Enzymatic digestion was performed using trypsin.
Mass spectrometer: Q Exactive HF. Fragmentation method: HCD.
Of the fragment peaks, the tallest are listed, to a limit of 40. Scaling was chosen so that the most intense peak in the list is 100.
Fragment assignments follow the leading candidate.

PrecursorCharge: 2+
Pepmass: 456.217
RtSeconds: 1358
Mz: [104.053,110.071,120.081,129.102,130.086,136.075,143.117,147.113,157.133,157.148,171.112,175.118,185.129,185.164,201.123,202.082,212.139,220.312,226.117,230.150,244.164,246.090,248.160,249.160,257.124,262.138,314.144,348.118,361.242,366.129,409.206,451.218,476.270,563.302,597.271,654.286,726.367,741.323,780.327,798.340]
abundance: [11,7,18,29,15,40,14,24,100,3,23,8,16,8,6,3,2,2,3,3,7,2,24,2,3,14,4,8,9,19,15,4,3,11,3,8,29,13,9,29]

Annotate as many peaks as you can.
- 147.113: y1
- 262.138: y2
- 409.206: y3
- 597.271: y5
- 654.286: y6
- 741.323: y7
- 798.340: y8
- 171.112: b2
- 129.102: y1-H2O
- 130.086: y1-NH3
- 780.327: y8-H2O
- 143.117: a2
- 230.150: a3
- 202.082: int GSG
- 246.090: int GGM
- 104.053: immonium M
- 120.081: immonium F

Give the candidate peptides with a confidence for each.
LGSGGMFDK
Conf.: almost certain, 99%

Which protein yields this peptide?
Ubiquinone biosynthesis methyltransferase COQ5 (PCOR1329_LOCUS46334, A0ABN9U949, Prorocentrum cordatum), residues 69 to 77.